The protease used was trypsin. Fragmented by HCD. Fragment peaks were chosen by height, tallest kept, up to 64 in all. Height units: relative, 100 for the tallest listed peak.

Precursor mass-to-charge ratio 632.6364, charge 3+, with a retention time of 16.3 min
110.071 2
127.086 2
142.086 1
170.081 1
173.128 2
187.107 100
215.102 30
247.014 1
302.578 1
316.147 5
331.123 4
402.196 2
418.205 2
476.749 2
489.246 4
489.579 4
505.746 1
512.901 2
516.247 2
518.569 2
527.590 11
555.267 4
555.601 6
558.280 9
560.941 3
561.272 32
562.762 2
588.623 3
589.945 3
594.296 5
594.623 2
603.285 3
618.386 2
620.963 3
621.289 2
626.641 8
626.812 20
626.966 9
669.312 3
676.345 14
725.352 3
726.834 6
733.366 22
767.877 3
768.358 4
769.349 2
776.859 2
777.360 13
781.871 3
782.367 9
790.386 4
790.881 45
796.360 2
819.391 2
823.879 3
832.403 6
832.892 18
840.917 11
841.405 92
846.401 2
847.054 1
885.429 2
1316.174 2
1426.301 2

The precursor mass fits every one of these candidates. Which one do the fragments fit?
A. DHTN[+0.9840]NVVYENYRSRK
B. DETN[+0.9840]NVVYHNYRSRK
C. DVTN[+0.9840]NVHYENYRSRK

Choose C, DVTN[+0.9840]NVHYENYRSRK.

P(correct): 95%
What each peak is: 476.749 y7++ | 558.280 y8++ | 626.812 y9++ | 676.345 y10++ | 733.366 y11++ | 790.881 y12++ | 527.590 y12+++ | 841.405 y13++ | 561.272 y13+++ | 594.296 y14+++ | 215.102 b2 | 316.147 b3 | 781.871 y12-H2O++ | 782.367 y12-NH3++ | 832.403 y13-H2O++ | 832.892 y13-NH3++ | 187.107 a2 | 626.966 parent-NH3+++ | 331.123 internal TN[+0.9840]N | 110.071 imm. H